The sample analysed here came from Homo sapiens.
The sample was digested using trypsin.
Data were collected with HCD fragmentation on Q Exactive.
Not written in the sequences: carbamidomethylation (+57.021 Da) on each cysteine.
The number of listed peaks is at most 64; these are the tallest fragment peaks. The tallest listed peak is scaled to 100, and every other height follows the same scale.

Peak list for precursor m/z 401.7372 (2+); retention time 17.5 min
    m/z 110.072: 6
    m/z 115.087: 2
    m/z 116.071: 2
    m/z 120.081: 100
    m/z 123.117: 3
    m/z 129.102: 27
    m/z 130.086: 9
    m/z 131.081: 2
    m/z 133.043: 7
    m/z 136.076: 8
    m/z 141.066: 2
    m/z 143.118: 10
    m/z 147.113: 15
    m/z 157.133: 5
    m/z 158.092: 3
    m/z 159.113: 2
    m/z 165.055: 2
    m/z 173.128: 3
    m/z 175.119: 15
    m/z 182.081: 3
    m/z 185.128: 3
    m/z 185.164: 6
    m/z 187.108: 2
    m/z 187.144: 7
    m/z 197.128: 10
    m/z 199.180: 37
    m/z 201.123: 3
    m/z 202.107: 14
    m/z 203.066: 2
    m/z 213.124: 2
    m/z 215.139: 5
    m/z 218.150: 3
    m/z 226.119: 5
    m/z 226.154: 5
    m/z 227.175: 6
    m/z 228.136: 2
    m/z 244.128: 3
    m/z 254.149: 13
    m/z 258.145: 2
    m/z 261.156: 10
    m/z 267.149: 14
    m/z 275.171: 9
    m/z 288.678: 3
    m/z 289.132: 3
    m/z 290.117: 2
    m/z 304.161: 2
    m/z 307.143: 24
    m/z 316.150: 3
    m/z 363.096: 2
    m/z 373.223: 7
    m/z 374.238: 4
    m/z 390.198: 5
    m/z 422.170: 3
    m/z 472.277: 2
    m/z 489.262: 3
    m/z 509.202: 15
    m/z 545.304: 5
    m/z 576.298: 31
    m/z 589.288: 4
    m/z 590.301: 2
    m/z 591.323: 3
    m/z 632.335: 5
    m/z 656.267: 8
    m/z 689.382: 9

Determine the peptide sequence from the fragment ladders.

At charge 2+, a precursor m/z of 401.7372 gives a neutral mass of 801.460 Da.

y-ion ladder, read starting at the C-terminus, from H2O plus a proton (19.018):
y1 147.113: +128.095 = K
y2 218.150: +71.037 = A
y3 275.171: +57.021 = G
y4 390.198: +115.027 = D
y5 489.262: +99.064 = V
y6 576.298: +87.036 = S
y7 689.382: +113.084 = L/I
Going from the last y ion to the whole peptide (MH+): 113.09 = L/I

The matching peptide is IISVDGAK; 801.460 Da is its calculated mass. These steps cannot tell L from I.

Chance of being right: 0.95
Ions assigned: 147.113: y1, 218.150: y2, 275.171: y3, 390.198: y4, 489.262: y5, 576.298: y6, 689.382: y7, 227.175: b2, 129.102: y1-H2O, 130.086: y1-NH3, 201.123: y2-NH3, 258.145: y3-NH3, 199.180: a2